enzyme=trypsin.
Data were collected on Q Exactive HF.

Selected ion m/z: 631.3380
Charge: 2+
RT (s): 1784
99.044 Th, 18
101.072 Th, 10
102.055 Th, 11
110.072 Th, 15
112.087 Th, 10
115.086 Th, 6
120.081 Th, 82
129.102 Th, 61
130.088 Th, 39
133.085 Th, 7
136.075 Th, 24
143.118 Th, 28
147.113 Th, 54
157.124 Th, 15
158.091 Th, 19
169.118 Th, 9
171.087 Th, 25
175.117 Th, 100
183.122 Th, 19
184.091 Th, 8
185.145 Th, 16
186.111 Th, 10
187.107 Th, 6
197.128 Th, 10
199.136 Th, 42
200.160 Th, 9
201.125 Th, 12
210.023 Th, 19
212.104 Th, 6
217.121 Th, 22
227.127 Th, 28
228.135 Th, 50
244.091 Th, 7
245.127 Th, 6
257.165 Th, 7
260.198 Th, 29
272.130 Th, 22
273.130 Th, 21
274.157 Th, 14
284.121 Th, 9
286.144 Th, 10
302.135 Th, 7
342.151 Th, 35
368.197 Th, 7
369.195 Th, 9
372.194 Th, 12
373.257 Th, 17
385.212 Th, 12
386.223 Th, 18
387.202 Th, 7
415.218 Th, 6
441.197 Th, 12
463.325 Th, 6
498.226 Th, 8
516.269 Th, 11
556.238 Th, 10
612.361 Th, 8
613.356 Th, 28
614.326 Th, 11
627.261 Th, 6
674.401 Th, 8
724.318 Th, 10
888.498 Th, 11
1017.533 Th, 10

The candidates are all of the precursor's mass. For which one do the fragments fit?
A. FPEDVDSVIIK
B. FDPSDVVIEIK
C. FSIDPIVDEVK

Best fit: A

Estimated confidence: secure, 98%
Peak identities: 147.113 (y1), 260.198 (y2), 674.401 (y6), 888.498 (y8), 1017.533 (y9), 245.127 (b2), 129.102 (y1-H2O), 130.088 (y1-NH3), 284.121 (internal VDS-H2O), 302.135 (internal VDS), 415.218 (internal DSVI), 441.197 (internal PEDV), 102.055 (imm E), 120.081 (imm F)